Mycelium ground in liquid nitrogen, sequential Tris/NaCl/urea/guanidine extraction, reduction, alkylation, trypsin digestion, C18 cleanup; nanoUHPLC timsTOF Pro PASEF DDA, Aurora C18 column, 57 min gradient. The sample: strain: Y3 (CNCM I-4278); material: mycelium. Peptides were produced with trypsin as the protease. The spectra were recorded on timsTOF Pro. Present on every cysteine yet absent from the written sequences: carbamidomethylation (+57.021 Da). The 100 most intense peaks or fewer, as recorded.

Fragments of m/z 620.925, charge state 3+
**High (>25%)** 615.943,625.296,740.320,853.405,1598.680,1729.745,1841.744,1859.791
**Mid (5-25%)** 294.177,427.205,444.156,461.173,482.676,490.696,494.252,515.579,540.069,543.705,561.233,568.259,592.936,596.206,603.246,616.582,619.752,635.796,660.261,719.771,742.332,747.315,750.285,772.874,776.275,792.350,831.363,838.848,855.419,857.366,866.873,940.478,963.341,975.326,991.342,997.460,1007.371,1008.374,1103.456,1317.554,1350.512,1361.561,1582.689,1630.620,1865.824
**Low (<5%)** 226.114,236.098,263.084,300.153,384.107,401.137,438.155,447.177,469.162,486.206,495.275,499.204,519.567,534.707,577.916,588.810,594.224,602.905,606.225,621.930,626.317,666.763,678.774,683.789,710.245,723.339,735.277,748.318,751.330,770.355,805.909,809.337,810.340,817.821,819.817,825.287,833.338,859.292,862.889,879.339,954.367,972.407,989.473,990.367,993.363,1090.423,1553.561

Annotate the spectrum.
- 294.177: y2 +FK
- 494.252: y4 +AE
- 625.296: y5 +M
- 740.320: y6 +D
- 853.405: y7 +L
- 427.205: y7++
- 997.460: y9 +GS
- 742.332: y13++
- 1598.680: y14 +D
- 1729.745: y15 +M
- 263.084: b2 +MM
- 750.285: b6
- 461.173: b8++ +NG
- 561.233: b10++ +SL
- 719.771: b13++ +DMA
- 990.367: b9-H2O
- 991.342: b9-NH3
- 1103.456: b10-H2O
- 1350.512: b12-NH3

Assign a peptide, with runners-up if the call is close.
MMDKDENGSLDMAEFK
Reliability: 99%
Alternative assignments: none

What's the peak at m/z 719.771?
The signal at m/z 719.771 is annotated b13++: the first 13 residues (MMDKDENGSLDMA), charge 2+.

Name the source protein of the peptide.
Calcium-binding protein NCS-1 (PDIGIT_LOCUS8124, A0A9W4UEP1), residues 155 to 170.